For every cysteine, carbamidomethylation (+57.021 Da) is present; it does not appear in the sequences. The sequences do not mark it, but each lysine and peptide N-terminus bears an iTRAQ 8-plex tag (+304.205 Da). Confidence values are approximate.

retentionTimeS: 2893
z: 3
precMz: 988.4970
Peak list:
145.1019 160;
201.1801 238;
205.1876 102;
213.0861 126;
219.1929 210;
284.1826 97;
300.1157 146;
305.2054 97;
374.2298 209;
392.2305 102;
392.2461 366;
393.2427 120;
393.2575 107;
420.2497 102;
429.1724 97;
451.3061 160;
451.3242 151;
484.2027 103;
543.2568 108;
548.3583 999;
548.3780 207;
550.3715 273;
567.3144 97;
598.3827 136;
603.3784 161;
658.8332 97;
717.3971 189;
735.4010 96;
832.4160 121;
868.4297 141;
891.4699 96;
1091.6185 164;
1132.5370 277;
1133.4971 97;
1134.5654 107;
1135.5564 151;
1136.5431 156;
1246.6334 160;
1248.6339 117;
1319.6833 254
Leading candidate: DFVSN[Deamidated]GVDGIWNDMNEPAVFK
Estimated probability: 0.55
Annotated peaks: a1 at 392.2461, y1 at 451.3242, b2 at 567.3144, y2 at 598.3827, b4-H2O at 735.4010, b5 at 868.4297, y7-NH3 at 1091.6185

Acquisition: This one is from Arachis hypogaea. enzyme=trypsin. Instrument | TripleTOF 5600.